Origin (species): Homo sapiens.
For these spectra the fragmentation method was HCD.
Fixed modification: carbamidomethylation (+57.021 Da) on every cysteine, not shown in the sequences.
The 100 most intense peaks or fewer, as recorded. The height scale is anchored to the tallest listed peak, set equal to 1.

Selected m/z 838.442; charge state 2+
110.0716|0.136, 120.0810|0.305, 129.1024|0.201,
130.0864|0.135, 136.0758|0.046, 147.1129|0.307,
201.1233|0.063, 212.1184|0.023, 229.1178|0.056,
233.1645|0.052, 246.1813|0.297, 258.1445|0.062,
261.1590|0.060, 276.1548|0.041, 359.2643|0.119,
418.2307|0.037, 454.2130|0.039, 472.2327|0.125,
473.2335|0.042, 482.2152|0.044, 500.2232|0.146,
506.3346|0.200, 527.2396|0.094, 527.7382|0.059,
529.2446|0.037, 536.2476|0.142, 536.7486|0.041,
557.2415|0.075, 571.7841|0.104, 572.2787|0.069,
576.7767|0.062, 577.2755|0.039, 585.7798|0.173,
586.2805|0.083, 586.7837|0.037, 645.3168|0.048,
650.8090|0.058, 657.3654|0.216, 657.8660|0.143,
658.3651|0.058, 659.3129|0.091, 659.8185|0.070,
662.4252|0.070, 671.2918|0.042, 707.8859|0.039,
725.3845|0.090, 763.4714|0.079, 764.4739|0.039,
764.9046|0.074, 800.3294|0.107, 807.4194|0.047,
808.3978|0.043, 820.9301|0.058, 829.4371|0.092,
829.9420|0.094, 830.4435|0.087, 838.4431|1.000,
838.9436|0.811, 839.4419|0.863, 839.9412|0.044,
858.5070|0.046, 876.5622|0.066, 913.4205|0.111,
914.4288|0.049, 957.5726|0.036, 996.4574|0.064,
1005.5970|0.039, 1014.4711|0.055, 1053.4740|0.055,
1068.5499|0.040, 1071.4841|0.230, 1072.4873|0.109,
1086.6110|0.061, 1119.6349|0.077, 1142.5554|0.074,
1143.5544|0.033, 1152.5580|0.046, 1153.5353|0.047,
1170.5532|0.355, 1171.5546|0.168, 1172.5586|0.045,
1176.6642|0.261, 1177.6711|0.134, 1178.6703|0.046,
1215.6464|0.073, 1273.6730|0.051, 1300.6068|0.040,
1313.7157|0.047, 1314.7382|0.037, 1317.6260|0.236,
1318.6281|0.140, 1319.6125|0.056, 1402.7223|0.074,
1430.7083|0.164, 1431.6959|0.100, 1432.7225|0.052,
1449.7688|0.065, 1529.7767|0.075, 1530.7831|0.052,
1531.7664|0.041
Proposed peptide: FGGTHGNELTGVFLVK (0.99)
Mods: none; Molecular formula: C77H118N20O22; Theoretical neutral mass: 1674.8730 Da; Protein's organism: Homo sapiens; Neutral mass: 1674.869 Da
Marked peaks: 147.1129 (y1+), 246.1813 (y2+), 359.2643 (y3+), 506.3346 (y4+), 662.4252 (y6+), 763.4714 (y7+), 876.5622 (y8+), 1005.5970 (y9+), 1119.6349 (y10+), 1176.6642 (y11+), 1313.7157 (y12+), 657.3654 (y12++), 707.8859 (y13++), 764.9046 (y15++), 500.2232 (b5+), 557.2415 (b6+), 671.2918 (b7+), 800.3294 (b8+), 913.4205 (b9+), 1014.4711 (b10+), 1071.4841 (b11+), 536.2476 (b11++), 1170.5532 (b12+), 585.7798 (b12++), 1317.6260 (b13+), 659.3129 (b13++), 1430.7083 (b14+), 1529.7767 (b15+), 129.1024 (y1-H2O+), 130.0864 (y1-NH3+), 482.2152 (b5-H2O+), 996.4574 (b10-H2O+), 1053.4740 (b11-H2O+), 527.2396 (b11-H2O++), 1152.5580 (b12-H2O+), 1153.5353 (b12-NH3+), 576.7767 (b12-H2O++), 1300.6068 (b13-NH3+), 650.8090 (b13-NH3++), 472.2327 (a5+), 1142.5554 (a12+), 829.4371 (prec-H2O++), 838.4431 (prec++), 233.1645 (int(FL-CO)), 258.1445 (int(TGV)), 261.1590 (int(FL)), 110.0716 (imm H), 120.0810 (imm F), 473.2335 (a5+ 13C), 527.7382 (b11-H2O++ 13C), 536.7486 (b11++ 13C), 577.2755 (b12-H2O++ 13C), 586.2805 (b12++ 13C), 586.7837 (b12++ 13C2), 657.8660 (y12++ 13C), 658.3651 (y12++ 13C2), 659.8185 (b13++ 13C), 764.4739 (y7+ 13C), 829.9420 (prec-H2O++ 13C), 830.4435 (prec-H2O++ 13C2), 838.9436 (prec++ 13C), 839.4419 (prec++ 13C2), 839.9412 (prec++ 13C3), 914.4288 (b9+ 13C), 1072.4873 (b11+ 13C), 1143.5544 (a12+ 13C), 1171.5546 (b12+ 13C), 1172.5586 (b12+ 13C2), 1177.6711 (y11+ 13C), 1178.6703 (y11+ 13C2), 1318.6281 (b13+ 13C), 1530.7831 (b15+ 13C)